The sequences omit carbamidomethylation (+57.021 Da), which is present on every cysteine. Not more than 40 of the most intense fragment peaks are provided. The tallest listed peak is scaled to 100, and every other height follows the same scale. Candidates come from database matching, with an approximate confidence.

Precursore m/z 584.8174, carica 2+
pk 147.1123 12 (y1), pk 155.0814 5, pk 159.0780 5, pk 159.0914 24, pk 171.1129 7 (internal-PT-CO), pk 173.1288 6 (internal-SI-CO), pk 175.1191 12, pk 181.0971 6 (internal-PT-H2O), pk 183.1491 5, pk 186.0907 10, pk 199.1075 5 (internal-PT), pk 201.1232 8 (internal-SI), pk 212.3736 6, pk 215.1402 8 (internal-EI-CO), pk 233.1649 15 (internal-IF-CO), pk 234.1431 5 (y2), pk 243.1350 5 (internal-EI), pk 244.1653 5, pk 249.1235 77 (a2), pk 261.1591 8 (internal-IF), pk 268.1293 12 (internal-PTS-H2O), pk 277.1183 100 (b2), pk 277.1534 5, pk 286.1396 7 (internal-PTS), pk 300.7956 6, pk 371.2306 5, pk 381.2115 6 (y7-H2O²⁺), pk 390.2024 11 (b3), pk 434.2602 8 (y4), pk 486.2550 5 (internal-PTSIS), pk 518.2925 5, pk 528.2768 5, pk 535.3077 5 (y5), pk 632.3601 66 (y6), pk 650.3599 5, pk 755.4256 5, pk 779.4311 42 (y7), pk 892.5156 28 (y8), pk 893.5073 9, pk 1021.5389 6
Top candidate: FEIFPTSISK, 99%
Theoretical neutral mass: 1167.6176 Da | Precursor error: +2.3 ppm | Matched intensity: 78% | Backbone bonds with an ion: 7 of 9 | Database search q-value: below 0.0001 | Protein match: UDP-glucuronosyltransferase (LOC134478834, A0ABK0L4Q8) | Residues: 77-86

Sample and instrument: Derived from Rattus norvegicus. The sample: strain: Sprague-Dawley; material: liver; treatment: none (standard diet alone); dose: 0 mg/kg body weight; medium: standard diet; time: 12 weeks. The digestion used trypsin. The spectra come from Q Exactive, and fragmentation was by HCD.